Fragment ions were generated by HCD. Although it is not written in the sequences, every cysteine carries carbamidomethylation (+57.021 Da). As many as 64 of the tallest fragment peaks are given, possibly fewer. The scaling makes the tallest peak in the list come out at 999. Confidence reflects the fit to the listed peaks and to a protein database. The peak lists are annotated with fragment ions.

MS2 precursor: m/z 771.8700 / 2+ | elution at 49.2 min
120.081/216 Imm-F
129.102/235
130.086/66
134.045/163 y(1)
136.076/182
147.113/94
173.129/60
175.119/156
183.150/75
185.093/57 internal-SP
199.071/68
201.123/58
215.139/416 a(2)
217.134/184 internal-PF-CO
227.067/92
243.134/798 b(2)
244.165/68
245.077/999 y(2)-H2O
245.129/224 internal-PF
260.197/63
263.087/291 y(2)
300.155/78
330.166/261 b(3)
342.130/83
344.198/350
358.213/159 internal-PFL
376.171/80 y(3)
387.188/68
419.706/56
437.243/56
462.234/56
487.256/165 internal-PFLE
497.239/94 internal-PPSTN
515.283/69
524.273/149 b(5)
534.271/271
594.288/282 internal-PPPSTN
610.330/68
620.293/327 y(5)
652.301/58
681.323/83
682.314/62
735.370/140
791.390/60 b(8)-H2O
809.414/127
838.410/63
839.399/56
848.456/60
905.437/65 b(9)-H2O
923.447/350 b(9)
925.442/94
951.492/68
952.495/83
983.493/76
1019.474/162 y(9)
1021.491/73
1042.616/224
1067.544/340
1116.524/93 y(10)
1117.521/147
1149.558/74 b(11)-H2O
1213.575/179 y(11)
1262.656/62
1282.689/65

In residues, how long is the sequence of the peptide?
14 residues.

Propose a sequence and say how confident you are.
LESPPPSTNPFLED (very strong)

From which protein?
Vacuolar protein sorting-associated protein 53 homolog (VPS53, Q5VIR6), residues 375 to 388.

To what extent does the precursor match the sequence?
The deviation from the calculated m/z of 771.8698 is +0.3 ppm.

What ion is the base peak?
m/z 245.077 is assigned as y(2)-H2O, that is, the last 2 residues (ED), charge 1+ after loss of water.